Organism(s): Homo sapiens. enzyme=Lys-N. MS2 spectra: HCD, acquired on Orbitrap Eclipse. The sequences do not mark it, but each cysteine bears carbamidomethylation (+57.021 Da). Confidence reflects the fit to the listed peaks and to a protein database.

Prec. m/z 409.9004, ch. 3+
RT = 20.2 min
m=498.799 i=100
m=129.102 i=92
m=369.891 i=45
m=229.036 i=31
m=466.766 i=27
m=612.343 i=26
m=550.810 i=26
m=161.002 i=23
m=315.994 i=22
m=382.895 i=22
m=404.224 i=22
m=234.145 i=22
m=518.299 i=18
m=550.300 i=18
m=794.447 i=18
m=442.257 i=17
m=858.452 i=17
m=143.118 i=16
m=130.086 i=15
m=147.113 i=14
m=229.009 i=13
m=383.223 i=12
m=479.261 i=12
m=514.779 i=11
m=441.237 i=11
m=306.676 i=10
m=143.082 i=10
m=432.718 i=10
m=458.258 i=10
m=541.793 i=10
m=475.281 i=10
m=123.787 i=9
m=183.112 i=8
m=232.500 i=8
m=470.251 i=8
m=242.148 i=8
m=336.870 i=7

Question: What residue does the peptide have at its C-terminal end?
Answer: The residue is lysine (K).

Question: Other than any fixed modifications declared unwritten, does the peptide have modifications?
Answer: Yes. To report: oxidation on M5.

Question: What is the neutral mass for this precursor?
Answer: First m/z − 1.00728, then × 3: 1226.679 Da.

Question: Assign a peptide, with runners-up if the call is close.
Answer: {"KAAVM[Oxidation]VHQLSK": "almost certain"}

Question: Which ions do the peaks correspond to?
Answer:
129.102 → y1-H2O
130.086 → y1-NH3
147.113 → y1
183.112 → b2-NH3
234.145 → y2
242.148 → int AAV
306.676 → y5^2
404.224 → precursor-NH3^3
432.718 → b8-NH3^2
441.237 → b8^2
458.258 → y4-NH3
470.251 → y8-H2O^2
475.281 → y4
479.261 → y8^2
514.779 → y9^2
518.299 → y10-CH4SO^2
541.793 → y10-NH3^2
550.300 → y10^2
612.343 → y5
794.447 → y7-CH4SO
858.452 → y7

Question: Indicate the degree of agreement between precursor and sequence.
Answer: Theoretical m/z = 409.9008, thus error = -0.9 ppm.

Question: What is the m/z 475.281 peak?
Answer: The peak at m/z 475.281 comes from y4, that is, the last 4 residues (QLSK), charge 1+.